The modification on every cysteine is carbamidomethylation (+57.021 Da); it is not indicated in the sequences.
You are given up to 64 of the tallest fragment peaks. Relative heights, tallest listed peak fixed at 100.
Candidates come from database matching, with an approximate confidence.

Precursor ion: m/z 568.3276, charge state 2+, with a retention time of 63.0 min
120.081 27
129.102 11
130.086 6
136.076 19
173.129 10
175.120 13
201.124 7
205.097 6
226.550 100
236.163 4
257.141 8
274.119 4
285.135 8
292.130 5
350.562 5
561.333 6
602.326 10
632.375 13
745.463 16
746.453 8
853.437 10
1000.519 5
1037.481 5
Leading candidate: FGSVLATALTR, high
PTMs: none
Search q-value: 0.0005
Protein: Ras-GAP domain-containing protein (FOMPIDRAFT_149416, S8FR93)
Location: 638-648
Observed mass: 1134.641 Da
Marked peaks: [(120.08, "Imm-F"), (175.12, "y1"), (205.10, "b2"), (274.12, "b3-H2O"), (292.13, "b3"), (561.33, "y5"), (632.38, "y6"), (745.46, "y7")]

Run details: The sample was taken from Fomitopsis pinicola. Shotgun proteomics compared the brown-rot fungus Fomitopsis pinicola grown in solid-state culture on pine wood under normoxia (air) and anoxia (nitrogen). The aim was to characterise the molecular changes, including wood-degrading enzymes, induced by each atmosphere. Enzyme: trypsin. Note that the instrument was Orbitrap Exploris 480.